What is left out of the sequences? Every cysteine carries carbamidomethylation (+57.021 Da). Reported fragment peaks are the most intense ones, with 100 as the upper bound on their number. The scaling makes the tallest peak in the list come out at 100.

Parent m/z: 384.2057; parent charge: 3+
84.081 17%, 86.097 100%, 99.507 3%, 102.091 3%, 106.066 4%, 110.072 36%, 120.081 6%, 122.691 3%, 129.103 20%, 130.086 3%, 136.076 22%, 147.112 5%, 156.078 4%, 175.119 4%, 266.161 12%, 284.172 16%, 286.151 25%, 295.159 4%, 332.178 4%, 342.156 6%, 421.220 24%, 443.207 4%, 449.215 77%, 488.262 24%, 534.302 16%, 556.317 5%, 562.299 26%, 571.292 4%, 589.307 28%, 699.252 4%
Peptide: REYLTGFHK - confident
PTMs: none | Bond coverage: 6 of 8 | Measured neutral mass: 1149.595 Da | Residues whose order the peaks leave open: R1-E2, G6-F7
Annotated peaks: imm(K-17) 84.081, imm(L/I) 86.097, imm(H) 110.072, imm(F) 120.081, y1-18 129.103, y1-17 130.086, imm(Y) 136.076, y1 147.112, y2-18 266.161, y2 284.172, b2 286.151, y5^2 295.159, b5^2 332.178, int. GFH 342.156, a3 421.220, int. TGFH 443.207, b3 449.215, y4 488.262, a4 534.302, b4 562.299, y5 589.307

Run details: The sample analysed here came from Homo sapiens. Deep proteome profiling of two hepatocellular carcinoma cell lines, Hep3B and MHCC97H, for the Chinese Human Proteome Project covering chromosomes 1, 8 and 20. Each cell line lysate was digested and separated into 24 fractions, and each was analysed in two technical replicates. The sample: run type: fraction series; strain: Hep3B; material: cells; health: hepatocellular carcinoma; method: Q Exactive, data-dependent LC-MS/MS; fraction: fraction 4. The data were collected using HCD fragmentation.